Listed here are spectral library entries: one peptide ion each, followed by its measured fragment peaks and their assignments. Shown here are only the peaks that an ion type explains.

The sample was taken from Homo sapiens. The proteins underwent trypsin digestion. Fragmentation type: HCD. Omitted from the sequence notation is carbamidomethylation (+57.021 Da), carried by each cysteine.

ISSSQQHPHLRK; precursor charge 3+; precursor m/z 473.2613
• [101.071, 8] [immonium Q]
• [110.072, 50] [immonium H]
• [129.103, 32] [y1-H2O]
• [130.087, 6] [y1-NH3]
• [147.113, 9] [y1]
• [173.129, 27] [a2]
• [201.124, 14] [b2]
• [303.214, 9] [y2]
• [416.298, 7] [y3]
• [513.783, 6] [y8-NH3++]
• [553.357, 7] [y4]
• [565.813, 23] [y9++]
• [609.329, 46] [y10++]
• [643.840, 7] [y11-H2O++]
• [644.333, 9] [y11-NH3++]
• [650.410, 97] [y5]
• [652.845, 100] [y11++]
• [787.469, 27] [y6]
• [915.529, 9] [y7]
Probability: 0.99

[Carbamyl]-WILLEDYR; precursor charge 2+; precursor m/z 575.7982
• [136.075, 6] [immonium Y]
• [158.093, 3] [y1-NH3]
• [159.092, 30] [immonium W]
• [175.119, 11] [y1]
• [199.180, 6] [internal-IL-CO]
• [227.176, 6] [internal-IL]
• [230.092, 58] [b1]
• [321.156, 8] [y2-NH3]
• [338.182, 100] [y2]
• [343.176, 27] [b2]
• [358.162, 3] [internal-LED]
• [436.184, 2] [y3-NH3]
• [453.209, 9] [y3]
• [456.262, 6] [b3]
• [471.247, 3] [internal-LLED]
• [582.252, 14] [y4]
• [678.311, 2] [y5-NH3]
• [695.336, 42] [y5]
• [790.414, 3] [y6-H2O]
• [808.419, 75] [y6]
• [921.504, 26] [y7]
Probability: 0.99

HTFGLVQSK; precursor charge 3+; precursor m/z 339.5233
• [101.072, 6] [immonium Q]
• [110.072, 100] [immonium H]
• [120.082, 31] [immonium F]
• [129.103, 42] [y1-H2O]
• [130.087, 20] [y1-NH3]
• [147.114, 28] [y1]
• [198.088, 10] [internal-QS-H2O]
• [211.121, 5] [a2]
• [216.099, 7] [internal-QS]
• [216.136, 7] [y2-H2O]
• [228.136, 11] [internal-VQ]
• [231.141, 6] [y4++]
• [234.146, 40] [y2]
• [239.115, 26] [b2]
• [344.195, 30] [y3-H2O]
• [345.179, 47] [y3-NH3]
• [362.206, 21] [y3]
• [386.184, 5] [b3]
• [425.196, 9] [b4-H2O]
• [443.206, 48] [b4]
• [461.274, 39] [y4]
• [528.296, 17] [a5]
• [538.280, 12] [b5-H2O]
• [556.291, 30] [b5]
Probability: 0.99

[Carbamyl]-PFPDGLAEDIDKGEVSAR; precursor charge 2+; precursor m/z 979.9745
• [141.066, 61] [b1]
• [175.119, 12] [y1]
• [213.086, 10] [internal-PD]
• [217.133, 14] [internal-FP-CO]
• [245.128, 12] [internal-FP]
• [260.139, 10] [a2]
• [270.108, 51] [internal-PDG]
• [288.134, 23] [b2]
• [333.188, 12] [y3]
• [383.192, 28] [internal-PDGL]
• [432.256, 16] [y4]
• [454.229, 15] [internal-PDGLA]
• [557.235, 7] [b5]
• [561.297, 5] [y5]
• [583.270, 11] [internal-PDGLAE]
• [618.319, 32] [y6]
• [645.321, 10] [y12++]
• [730.372, 35] [y14++]
• [746.415, 59] [y7]
• [787.887, 11] [y15++]
• [827.406, 16] [y16-H2O++]
• [836.411, 100] [y16++]
• [861.441, 33] [y8]
• [909.944, 11] [y17++]
• [974.524, 36] [y9]
• [1089.551, 35] [y10]
• [1200.585, 6] [y11-H2O]
• [1218.593, 40] [y11]
• [1289.631, 69] [y12]
• [1402.713, 8] [y13]
• [1459.736, 30] [y14]
• [1574.757, 17] [y15]
• [1654.792, 6] [y16-NH3]
• [1671.815, 56] [y16]
Probability: 0.99